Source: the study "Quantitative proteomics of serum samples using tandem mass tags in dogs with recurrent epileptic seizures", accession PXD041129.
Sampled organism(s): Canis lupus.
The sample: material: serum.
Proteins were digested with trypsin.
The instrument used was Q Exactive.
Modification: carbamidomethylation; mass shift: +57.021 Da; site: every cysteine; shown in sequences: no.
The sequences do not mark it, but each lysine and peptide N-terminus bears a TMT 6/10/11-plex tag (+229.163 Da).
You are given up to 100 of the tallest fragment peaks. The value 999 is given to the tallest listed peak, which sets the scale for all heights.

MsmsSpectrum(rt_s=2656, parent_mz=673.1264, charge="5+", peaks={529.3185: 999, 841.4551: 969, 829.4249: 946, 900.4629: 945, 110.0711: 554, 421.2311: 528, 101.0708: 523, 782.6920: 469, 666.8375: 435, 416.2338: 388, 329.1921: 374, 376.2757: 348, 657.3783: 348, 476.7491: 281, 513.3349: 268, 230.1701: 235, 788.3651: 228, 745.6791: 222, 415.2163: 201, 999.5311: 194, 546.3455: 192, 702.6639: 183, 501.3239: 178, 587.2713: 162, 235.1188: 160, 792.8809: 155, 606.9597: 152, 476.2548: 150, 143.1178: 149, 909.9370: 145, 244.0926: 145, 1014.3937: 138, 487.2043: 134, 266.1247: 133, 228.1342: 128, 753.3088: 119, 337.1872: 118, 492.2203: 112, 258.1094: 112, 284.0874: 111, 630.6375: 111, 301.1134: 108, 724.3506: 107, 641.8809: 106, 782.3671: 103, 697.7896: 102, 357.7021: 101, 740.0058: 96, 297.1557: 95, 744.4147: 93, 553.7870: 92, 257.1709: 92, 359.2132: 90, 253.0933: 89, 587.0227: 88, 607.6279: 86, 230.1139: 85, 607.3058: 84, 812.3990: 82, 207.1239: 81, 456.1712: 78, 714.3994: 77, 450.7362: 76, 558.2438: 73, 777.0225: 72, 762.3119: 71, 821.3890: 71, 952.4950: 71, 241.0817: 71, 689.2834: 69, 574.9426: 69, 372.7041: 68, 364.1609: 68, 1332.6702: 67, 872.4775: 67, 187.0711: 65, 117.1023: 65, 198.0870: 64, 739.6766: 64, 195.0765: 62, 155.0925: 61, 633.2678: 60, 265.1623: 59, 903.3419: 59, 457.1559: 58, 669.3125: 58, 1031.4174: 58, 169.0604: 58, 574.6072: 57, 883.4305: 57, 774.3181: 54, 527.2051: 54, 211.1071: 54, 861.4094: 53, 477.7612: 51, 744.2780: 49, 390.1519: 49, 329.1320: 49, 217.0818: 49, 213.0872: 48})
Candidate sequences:
#1 EGLQGDAVQETDAPHHDPEHQPACHK [confident, 99%]
Mods: only the fixed ones; Chemical formula: C136[13C]8H219N41[15N]2O48S; Error: +0.3 ppm; Share of listed intensity explained: 73%; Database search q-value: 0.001; Observed mass: 3360.596 Da
Assigned peaks:
  101.0708 imm Q
  110.0711 imm H
  187.0711 int. DA
  207.1239 int. PH-28
  213.0872 int. DP
  217.0818 int. TD
  228.1342 int. VQ
  230.1139 int. QE-28
  230.1701 whole tag
  235.1188 int. PH
  244.0926 int. GDA
  253.0933 int. HD
  257.1709 y2(2+)
  258.1094 int. QE
  266.1247 int. HQ
  297.1557 int. QPA
  301.1134 int. QGD
  337.1872 y3(2+)
  359.2132 b1
  364.1609 int. PEH
  372.7041 y4(2+)
  376.2757 y1
  390.1519 int. HHD
  416.2338 b2
  421.2311 y5(2+)
  476.7491 y6-17(2+)
  487.2043 int. PHHD
  492.2203 int. PEHQ
  501.3239 a3
  513.3349 y2
  529.3185 b3
  553.7870 y7(2+)
  574.6072 y12(3+)
  574.9426 y12(3+) M+1
  606.9597 y13(3+)
  630.6375 y14(3+)
  657.3783 b4
  666.8375 y9(2+)
  702.6639 y16(3+)
  714.3994 b5
  724.3506 y10(2+)
  745.6791 y17(3+)
  788.3651 y18(3+)
  792.8809 y11(2+)
  812.3990 b6-17
  821.3890 y19(3+)
  829.4249 b6
  841.4551 y5
  861.4094 y12(2+)
  883.4305 b7-17
  900.4629 b7
  909.9370 y13(2+)
  952.4950 y6-17
  999.5311 b8
  1332.6702 y9